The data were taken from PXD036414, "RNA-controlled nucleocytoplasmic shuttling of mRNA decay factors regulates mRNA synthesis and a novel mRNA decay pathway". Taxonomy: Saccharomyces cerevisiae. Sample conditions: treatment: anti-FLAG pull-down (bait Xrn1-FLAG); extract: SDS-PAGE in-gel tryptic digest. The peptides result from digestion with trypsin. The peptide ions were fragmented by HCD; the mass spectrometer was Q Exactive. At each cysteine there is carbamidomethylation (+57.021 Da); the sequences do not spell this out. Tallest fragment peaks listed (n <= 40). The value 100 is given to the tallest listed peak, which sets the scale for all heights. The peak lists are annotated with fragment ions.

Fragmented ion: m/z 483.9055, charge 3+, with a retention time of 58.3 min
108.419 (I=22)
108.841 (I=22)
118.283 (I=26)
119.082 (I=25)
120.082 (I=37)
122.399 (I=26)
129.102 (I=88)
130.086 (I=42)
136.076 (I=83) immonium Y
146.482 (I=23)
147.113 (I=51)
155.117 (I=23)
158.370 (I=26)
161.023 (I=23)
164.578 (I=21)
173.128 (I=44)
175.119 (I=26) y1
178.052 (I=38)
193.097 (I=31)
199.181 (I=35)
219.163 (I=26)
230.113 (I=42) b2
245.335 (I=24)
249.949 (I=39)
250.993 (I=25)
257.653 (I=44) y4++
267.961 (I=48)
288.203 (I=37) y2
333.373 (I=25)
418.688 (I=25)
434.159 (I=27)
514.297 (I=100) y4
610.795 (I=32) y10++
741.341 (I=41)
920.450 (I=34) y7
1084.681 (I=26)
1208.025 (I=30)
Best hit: TQGKDYNEPEIR
Confidence: probable, 90%
Error: +3.5 ppm
Explained intensity: 30%
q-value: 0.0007
Protein's organism: Saccharomyces cerevisiae
Order not shown by the fragments: T1-Q2, G3-D5, Y6-E8, P9-E10